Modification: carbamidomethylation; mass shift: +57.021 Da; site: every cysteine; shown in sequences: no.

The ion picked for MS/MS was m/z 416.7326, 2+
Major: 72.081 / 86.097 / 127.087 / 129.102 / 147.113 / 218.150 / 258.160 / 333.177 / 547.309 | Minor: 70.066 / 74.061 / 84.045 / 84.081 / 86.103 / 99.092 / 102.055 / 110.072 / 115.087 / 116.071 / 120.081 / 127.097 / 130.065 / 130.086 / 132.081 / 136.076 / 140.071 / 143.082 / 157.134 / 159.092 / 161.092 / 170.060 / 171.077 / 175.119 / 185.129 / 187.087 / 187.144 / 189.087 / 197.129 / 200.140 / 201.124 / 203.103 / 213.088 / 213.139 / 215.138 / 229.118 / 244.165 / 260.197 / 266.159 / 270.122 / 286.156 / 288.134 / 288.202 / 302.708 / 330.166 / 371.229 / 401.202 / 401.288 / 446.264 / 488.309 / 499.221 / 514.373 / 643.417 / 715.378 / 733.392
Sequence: VWTIDAK
Confidence in the match: very high
Modified residues: none; Elemental formula: C39H61N9O11; Calculated monoisotopic mass: 831.4491 Da; Bonds covered: 6 of 6; Protein's organism: Caenorhabditis elegans; Precursor neutral mass: 831.451 Da
Ions assigned:
72.081 imm(V)
86.097 imm(L/I)
218.150 y2
547.309 y5
333.177 y3
147.113 y1
129.102 y1-H2O
258.160 a2
159.092 imm(W)
187.144 internal TI-CO
330.166 internal TID
201.124 y2-NH3
84.081 imm(K-NH3)
215.138 internal TI
130.086 y1-NH3
446.264 y4
733.392 y6
286.156 b2
200.140 y2-H2O
74.061 imm(T)
288.134 internal WT
229.118 internal ID
270.122 internal WT-H2O
197.129 internal TI-H2O
401.202 internal TIDA
715.378 y6-H2O

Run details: The study's record names Caenorhabditis elegans and Homo sapiens. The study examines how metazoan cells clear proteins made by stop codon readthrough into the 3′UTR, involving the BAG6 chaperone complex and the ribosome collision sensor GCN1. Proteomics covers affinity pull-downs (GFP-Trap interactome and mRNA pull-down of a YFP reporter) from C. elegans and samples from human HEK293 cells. The enzyme used for digestion was trypsin. Acquisition details: instrument Q Exactive HF, fragmentation HCD.